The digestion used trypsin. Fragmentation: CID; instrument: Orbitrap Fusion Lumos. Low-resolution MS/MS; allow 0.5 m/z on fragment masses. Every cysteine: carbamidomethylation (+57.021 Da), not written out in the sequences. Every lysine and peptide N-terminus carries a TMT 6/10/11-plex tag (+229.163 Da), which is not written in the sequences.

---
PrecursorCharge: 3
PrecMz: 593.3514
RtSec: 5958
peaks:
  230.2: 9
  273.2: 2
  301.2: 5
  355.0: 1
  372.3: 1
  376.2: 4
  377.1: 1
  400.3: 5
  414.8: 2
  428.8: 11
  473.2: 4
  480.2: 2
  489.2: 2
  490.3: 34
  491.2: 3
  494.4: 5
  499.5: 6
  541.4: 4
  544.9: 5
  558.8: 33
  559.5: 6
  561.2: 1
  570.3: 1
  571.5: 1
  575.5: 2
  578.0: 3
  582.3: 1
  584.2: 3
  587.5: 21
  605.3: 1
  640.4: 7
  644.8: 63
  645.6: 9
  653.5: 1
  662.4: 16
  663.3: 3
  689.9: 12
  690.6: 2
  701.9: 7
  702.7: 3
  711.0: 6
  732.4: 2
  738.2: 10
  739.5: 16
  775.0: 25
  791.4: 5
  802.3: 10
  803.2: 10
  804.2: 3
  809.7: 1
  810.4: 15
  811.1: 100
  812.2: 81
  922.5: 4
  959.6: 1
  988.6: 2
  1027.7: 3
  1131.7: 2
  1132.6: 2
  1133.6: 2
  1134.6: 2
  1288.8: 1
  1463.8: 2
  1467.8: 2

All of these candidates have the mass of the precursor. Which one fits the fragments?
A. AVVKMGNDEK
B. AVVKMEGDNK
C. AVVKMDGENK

The answer is B.

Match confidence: 0.99
Interpreted peaks: 644.8 -> b8++, 490.3 -> y2+, 558.8 -> b6++, 662.4 -> y4+, 739.5 -> y9++, 689.9 -> y8++, 428.8 -> b4++, 640.4 -> y7++, 701.9 -> b9++, 499.5 -> b3+, 791.4 -> y5+, 494.4 -> b5++, 301.2 -> b1+, 400.3 -> b2+, 922.5 -> y6+, 376.2 -> y1+, 473.2 -> y2-NH3+, 491.2 -> y2+ isotope, 663.3 -> y4+ isotope, 377.1 -> y1+ isotope